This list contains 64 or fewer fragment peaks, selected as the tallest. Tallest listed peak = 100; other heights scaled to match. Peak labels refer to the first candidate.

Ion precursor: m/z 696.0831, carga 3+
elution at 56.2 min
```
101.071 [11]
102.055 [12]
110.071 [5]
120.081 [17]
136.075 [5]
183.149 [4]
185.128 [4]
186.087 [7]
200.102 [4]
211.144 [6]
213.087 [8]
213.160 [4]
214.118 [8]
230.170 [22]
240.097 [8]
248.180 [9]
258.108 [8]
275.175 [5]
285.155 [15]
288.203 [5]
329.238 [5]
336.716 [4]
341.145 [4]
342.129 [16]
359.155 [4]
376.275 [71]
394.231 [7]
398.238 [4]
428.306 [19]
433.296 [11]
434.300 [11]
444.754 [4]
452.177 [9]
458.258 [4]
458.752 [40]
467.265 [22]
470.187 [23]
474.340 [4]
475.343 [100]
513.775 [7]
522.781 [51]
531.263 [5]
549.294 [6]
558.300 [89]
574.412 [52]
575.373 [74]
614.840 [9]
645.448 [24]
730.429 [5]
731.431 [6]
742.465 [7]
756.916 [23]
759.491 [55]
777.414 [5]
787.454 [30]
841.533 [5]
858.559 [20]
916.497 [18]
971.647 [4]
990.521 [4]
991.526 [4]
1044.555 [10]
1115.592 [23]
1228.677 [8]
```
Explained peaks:
mz,ion
101.071,Imm-Q
102.055,Imm-E
120.081,Imm-F
185.128,AL internal
186.087,NA internal
200.102,QA internal
213.087,PD internal
213.160,LV internal
214.118,VN internal
230.170,tag ion
240.097,EQ-H2O internal
258.108,EQ internal
285.155,VNA internal
329.238,b1
342.129,PDE internal
376.275,y1
398.238,ALVN internal
428.306,b2
470.187,PDEQ internal
475.343,y2
574.412,y3
575.373,b3
645.448,y4
742.465,y5-NH3
759.491,y5
787.454,b5
841.533,y6-NH3
858.559,y6
916.497,b6
971.647,y7
1044.555,b7
1115.592,b8
1228.677,b9
What it could be:
  (+229.16)-VVFPDEQALVNAVVK(+229.16), 0.99
PTMs: a TMT 6/10/11-plex tag on the N-terminus and a TMT 6/10/11-plex tag on K15; Calculated mass: 2085.2240 Da; Mass error: +1.7 ppm; Cleavages seen: 13 of 14; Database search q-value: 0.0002

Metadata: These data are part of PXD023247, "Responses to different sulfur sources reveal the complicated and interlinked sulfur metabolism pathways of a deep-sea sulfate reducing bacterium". Material from Oceanidesulfovibrio marinus was analysed. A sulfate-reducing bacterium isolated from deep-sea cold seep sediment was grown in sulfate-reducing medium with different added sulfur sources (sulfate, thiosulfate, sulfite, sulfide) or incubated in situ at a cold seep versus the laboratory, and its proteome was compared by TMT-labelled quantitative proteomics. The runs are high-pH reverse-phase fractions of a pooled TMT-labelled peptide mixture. Conditions of this sample: run type: fraction series; strain: CS1; material: cells. Digestion was done with trypsin. The measurements used Q Exactive Plus as the mass spectrometer and HCD for fragmentation.